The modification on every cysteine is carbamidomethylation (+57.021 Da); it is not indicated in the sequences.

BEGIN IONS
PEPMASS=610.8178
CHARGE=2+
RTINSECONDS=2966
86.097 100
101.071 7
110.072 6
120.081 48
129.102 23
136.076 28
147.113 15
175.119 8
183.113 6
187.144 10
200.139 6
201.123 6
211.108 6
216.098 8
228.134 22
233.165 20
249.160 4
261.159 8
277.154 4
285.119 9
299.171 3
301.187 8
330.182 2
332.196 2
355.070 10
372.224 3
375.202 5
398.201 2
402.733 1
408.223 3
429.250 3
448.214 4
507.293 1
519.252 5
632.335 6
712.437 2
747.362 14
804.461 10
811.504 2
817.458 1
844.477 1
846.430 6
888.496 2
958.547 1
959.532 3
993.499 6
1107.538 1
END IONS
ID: INFVDLAGSER
Probability correct: 50%
Not ruled out: LNFVDLAGSER (50%)
Mass alone cannot separate the I and L versions.
Precursor neutral mass: 1219.621 Da
Annotation under the best match:
86.097	imm(L/I)
120.081	imm(F)
175.119	y1
200.139	a2
211.108	b2-NH3
216.098	int AGS
228.134	b2
375.202	b3
448.214	y4
519.252	y5
632.335	y6
747.362	y7
846.430	y8
993.499	y9
1107.538	y10

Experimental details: Digest: trypsin. The data come from Q Exactive HF.